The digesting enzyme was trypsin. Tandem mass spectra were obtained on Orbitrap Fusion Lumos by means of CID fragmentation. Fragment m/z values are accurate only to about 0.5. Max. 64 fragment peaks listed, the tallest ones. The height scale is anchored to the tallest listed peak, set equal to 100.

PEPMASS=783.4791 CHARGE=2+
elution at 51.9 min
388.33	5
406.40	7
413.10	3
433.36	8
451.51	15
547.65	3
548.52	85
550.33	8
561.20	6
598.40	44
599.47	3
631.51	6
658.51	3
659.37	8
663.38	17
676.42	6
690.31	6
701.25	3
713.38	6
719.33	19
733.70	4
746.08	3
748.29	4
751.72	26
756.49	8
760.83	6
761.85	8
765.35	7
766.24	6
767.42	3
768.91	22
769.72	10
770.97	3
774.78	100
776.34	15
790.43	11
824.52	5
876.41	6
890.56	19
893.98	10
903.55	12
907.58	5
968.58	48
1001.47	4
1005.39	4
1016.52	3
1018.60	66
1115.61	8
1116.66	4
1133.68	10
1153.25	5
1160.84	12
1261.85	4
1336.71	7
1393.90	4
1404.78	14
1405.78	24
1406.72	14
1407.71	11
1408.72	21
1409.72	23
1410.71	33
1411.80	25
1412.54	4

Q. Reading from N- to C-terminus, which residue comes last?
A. K, that is, lysine.

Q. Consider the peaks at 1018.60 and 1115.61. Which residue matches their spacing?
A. That is a gap of 97.01, so it matches proline (P) (residue mass 97.05).

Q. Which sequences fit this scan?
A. (tmtpro)-TGSLLNQPK(tmtpro)
Probability: 0.99

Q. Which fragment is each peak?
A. b1 at 406.40, y1-H2O at 433.36, y1 at 451.51, y2 at 548.52, b3 at 550.33, y3-H2O at 658.51, y3-NH3 at 659.37, b4 at 663.38, y3 at 676.42, parent-H2O++ at 774.78, b5 at 776.34, y4 at 790.43, b6 at 890.56, y5 at 903.55, b7-NH3 at 1001.47, y6 at 1016.52, b7 at 1018.60, b8 at 1115.61, b8 iso1 at 1116.66, y8 at 1160.84

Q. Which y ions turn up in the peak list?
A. y1, y2, y3, y4, y5, y6 and y8.